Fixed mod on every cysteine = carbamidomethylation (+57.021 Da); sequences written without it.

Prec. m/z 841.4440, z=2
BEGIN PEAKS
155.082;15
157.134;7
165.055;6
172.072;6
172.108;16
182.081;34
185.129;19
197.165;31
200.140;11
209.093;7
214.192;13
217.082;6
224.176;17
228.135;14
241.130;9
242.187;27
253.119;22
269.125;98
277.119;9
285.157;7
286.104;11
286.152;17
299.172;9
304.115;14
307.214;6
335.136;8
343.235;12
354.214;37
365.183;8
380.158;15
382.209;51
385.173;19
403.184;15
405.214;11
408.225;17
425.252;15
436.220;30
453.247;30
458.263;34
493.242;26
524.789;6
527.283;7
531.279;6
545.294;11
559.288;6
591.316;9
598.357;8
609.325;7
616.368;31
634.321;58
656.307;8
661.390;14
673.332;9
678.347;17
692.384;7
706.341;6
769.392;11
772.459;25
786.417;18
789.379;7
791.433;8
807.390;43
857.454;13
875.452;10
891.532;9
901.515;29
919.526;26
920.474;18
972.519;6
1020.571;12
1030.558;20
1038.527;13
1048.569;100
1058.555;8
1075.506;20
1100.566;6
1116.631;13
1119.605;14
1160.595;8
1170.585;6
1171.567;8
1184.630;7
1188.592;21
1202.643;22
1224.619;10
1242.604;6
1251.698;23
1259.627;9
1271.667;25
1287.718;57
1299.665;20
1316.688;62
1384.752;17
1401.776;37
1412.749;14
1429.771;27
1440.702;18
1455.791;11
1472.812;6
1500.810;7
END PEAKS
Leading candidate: KITDSVKFEPGNLAY
Conf.: 99%
Error: +0.7 ppm; Matched intensity: 52%; Cleavages seen: 12 of 14; Protein match: Small ribosomal subunit protein eS4 (rps-4, Q9N3X2); Species: Caenorhabditis elegans; Observed mass: 1680.873 Da; Order not shown by the fragments: K1-I2, P10-G11
Matched peaks:
- 182.081: y(1)
- 214.192: a(2)
- 224.176: b(2)-H2O
- 242.187: b(2)
- 253.119: y(2)
- 269.125: int. PGN
- 285.157: int. GNL
- 286.104: int. TDS-H2O
- 299.172: int. NLA
- 304.115: int. TDS
- 343.235: b(3)
- 382.209: int. PGNL
- 403.184: int. TDSV
- 405.214: int. KFE
- 453.247: int. PGNLA
- 458.263: b(4)
- 524.789: b(9)^2
- 527.283: b(5)-H2O
- 545.294: b(5)
- 634.321: y(6)
- 772.459: b(7)
- 891.532: a(8)
- 901.515: b(8)-H2O
- 919.526: b(8)
- 1020.571: a(9)
- 1030.558: b(9)-H2O
- 1038.527: y(9)
- 1048.569: b(9)
- 1184.630: b(11)-H2O
- 1202.643: b(11)
- 1224.619: y(11)
- 1299.665: b(12)-NH3
- 1316.688: b(12)
- 1401.776: a(13)
- 1412.749: b(13)-NH3
- 1429.771: b(13)
- 1440.702: y(13)
- 1472.812: a(14)
- 1500.810: b(14)

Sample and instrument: The sample is from Caenorhabditis elegans. The protein sample was treated with chymotrypsin for digestion.